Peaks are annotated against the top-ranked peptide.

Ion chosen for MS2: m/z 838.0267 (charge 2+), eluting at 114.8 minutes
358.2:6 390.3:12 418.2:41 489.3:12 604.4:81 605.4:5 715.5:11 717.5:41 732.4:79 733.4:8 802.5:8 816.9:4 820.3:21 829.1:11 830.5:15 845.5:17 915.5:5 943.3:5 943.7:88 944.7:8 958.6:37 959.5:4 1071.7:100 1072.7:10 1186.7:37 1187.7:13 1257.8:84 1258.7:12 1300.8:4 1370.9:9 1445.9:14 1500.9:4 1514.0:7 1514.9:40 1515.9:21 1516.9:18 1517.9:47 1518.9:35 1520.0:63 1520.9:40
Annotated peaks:
y6 732.4
y7 845.5
y8 958.6
y9 1071.7
y10 1186.7
y11 1257.8
b1 418.2
b2 489.3
b3 604.4
b4 717.5
b5 830.5
b6 943.7
b8 1187.7
b9 1300.8
b11 1500.9
y3-NH3 358.2
a1 390.3
a5 802.5
a6 915.5
precursor-H2O++ 829.1
b3 iso1 605.4
y6 iso1 733.4
b6 iso1 944.7
y8 iso1 959.5
y9 iso1 1072.7
y11 iso1 1258.7
Interpretation: (tmtpro)-LADILIPFLVTR
Estimated probability: 99%
Competing matches: none
Precursor mass error: -1.0 ppm | Share of listed intensity explained: 69% | Bond coverage: 9 of 11

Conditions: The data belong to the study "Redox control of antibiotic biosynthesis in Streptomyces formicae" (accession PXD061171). Organism of origin: Streptomyces formicae. Conditions of this sample: material: whole-cell biomass; medium: SFM agar; time: 5 days growth. Digestion protease: trypsin. Mass spectrometer Orbitrap Eclipse, fragmentation CID. The fragment scans are low resolution (about ±0.5 m/z).